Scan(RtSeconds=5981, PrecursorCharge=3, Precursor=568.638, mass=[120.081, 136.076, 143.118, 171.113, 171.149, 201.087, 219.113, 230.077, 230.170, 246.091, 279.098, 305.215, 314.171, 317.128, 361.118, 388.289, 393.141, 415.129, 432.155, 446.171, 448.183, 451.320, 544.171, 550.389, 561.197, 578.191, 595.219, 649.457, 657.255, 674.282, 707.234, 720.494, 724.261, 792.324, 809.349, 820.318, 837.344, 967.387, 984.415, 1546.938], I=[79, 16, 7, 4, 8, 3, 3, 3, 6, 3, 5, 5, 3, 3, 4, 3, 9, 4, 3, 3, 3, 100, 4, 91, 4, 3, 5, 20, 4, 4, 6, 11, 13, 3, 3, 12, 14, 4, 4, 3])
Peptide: YDNMAELFAVVK[+304.2071], probability 99%
Modified residues: a TMTpro tag on K12
Elemental formula: C72[13C]7H123N15[15N]2O22S
Monoisotopic mass: 1702.8925 Da
Explained intensity: 91%
Neutral mass: 1702.892 Da
Assigned peaks:
  451.32 y1
  550.39 y2
  649.46 y3
  720.49 y4
  279.10 b2
  393.14 b3
  595.22 b5
  724.26 b6
  837.34 b7
  984.42 b8
  578.19 b5-NH3
  707.23 b6-NH3
  820.32 b7-NH3
  967.39 b8-NH3
  809.35 a7
  143.12 internal AV-CO
  171.11 internal AV
  201.09 internal AE
  219.11 internal FA
  230.08 internal DN
  246.09 internal NM
  314.17 internal AEL
  317.13 internal NMA
  361.12 internal DNM
  432.16 internal DNMA
  446.17 internal NMAE
  120.08 immonium F
  136.08 immonium Y
  305.22 whole tag

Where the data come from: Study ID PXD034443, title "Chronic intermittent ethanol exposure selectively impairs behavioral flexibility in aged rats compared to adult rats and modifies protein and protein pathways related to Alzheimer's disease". Sample origin: Rattus norvegicus. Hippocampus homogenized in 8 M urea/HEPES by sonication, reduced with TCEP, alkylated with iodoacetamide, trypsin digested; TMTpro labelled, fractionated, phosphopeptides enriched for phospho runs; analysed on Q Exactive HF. Experimental condition: material: hippocampus; time: young adult (8 weeks old at start); tmt mix: ethanol gavage and water gavage rats; fraction: 2. Cleavage enzyme: trypsin. Instrument used: Q Exactive HF.